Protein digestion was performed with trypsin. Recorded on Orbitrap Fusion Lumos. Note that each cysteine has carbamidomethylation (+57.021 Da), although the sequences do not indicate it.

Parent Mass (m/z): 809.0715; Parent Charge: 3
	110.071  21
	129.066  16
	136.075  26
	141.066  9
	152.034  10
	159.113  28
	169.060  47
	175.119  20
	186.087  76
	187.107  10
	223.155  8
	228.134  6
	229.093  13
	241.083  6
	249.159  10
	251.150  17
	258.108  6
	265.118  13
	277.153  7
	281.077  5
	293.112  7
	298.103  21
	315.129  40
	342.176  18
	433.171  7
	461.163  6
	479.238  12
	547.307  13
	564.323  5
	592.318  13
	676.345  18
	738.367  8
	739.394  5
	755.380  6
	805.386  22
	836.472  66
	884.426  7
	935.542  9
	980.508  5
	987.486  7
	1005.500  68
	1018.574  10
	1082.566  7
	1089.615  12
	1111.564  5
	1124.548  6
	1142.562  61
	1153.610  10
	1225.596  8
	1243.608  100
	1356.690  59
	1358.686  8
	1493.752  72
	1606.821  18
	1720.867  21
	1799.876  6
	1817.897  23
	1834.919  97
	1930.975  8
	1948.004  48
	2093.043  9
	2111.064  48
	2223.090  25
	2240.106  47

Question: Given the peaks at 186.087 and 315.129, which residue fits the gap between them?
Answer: The gap comes to 129.042. The residue that fits is glutamate (E), residue mass 129.043.

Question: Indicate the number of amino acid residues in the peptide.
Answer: 20 amino acid residues.

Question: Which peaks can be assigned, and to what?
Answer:
175.119 → y1
676.345 → y5
805.386 → y6
1005.500 → y8
1142.562 → y9
1243.608 → y10
1356.690 → y11
1493.752 → y12
1606.821 → y13
1720.867 → y14
1834.919 → y15
1948.004 → y16
2111.064 → y17
2240.106 → y18
186.087 → b2
315.129 → b3
987.486 → y8-H2O
1124.548 → y9-H2O
1225.596 → y10-H2O
738.367 → y12-H2O 2+
1817.897 → y15-NH3
1930.975 → y16-NH3
2093.043 → y17-H2O
2223.090 → y18-NH3
169.060 → b2-NH3
298.103 → b3-NH3
461.163 → b4-NH3
223.155 → internal-IH-CO
228.134 → internal-IN
229.093 → internal-NN
249.159 → internal-YI-CO
251.150 → internal-IH
258.108 → internal-QE
265.118 → internal-EY-CO
277.153 → internal-YI
293.112 → internal-EY
342.176 → internal-INN
479.238 → internal-NNIH
110.071 → imm(H)
136.075 → imm(Y)

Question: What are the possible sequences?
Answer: GQEYINNIHLTHSLEECLVR (very high, 99%)

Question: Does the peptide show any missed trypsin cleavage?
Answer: Zero.